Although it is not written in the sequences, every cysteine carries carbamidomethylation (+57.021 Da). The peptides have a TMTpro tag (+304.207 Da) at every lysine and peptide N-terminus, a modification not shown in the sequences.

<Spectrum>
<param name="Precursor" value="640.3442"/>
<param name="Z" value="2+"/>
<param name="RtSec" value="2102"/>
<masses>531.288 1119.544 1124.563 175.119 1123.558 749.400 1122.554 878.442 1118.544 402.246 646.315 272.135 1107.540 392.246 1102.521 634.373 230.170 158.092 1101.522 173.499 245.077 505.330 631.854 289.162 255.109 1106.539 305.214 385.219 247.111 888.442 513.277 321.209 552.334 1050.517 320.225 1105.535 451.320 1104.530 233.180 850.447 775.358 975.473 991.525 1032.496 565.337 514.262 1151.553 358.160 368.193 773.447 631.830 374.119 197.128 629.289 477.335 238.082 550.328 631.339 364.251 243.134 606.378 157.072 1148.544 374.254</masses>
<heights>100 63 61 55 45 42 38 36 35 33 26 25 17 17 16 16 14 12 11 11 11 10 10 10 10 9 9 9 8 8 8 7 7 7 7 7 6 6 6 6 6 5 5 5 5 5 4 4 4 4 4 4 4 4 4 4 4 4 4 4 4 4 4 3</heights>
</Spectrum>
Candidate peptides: {"SIEDELNR": "80%", "SLEDEINR": "20%"}
Fragment annotation for the leading candidate:
175.119 y1
289.162 y2
402.246 y3
531.288 y4
646.315 y5
775.358 y6
888.442 y7
392.246 b1
505.330 b2
634.373 b3
749.400 b4
878.442 b5
991.525 b6
158.092 y1-NH3
272.135 y2-NH3
385.219 y3-NH3
513.277 y4-H2O
514.262 y4-NH3
629.289 y5-NH3
364.251 a1
477.335 a2
606.378 a3
850.447 a5
631.339 precursor-H2O²⁺
631.830 precursor-NH3²⁺
243.134 int IE
245.077 int ED
358.160 int IED
374.119 int EDE
305.214 tag ion

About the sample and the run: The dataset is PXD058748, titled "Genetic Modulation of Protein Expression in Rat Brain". The sample was obtained from Rattus norvegicus. Proteins were cut into peptides with trypsin. Precursors were fragmented using HCD; instrument: Orbitrap Fusion.